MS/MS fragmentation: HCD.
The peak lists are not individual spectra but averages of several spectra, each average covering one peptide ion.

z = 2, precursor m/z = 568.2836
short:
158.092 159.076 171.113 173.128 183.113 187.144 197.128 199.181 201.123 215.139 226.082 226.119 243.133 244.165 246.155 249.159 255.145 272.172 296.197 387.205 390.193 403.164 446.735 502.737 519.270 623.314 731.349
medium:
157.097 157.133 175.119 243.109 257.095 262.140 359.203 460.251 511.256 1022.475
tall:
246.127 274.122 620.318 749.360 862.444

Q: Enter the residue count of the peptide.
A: 9 residues.

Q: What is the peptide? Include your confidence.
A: LC[+57.0215]IETC[+57.0215]IAR - 99%

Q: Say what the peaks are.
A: y1-NH3 at 158.092; y1 at 175.119; internal IE-CO at 215.139; internal IE at 243.133; a2 at 246.127; y2 at 246.155; b2 at 274.122; b3 at 387.205; internal C[+57.0215]IE at 403.164; y8-H2O 2+ at 502.737; y4 at 519.270; y5 at 620.318; y6-H2O at 731.349; y6 at 749.360; y7 at 862.444; y8 at 1022.475

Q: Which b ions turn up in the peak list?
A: b2 and b3.

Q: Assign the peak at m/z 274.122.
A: m/z 274.122 is due to b2, that is, the first 2 residues (LC), charge 1+.

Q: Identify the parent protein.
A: 7-carboxy-7-deazaguanine synthase (queE, P64554), residues 200 to 208.

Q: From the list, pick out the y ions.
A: y1, y2, y4, y5, y6, y7 and y8.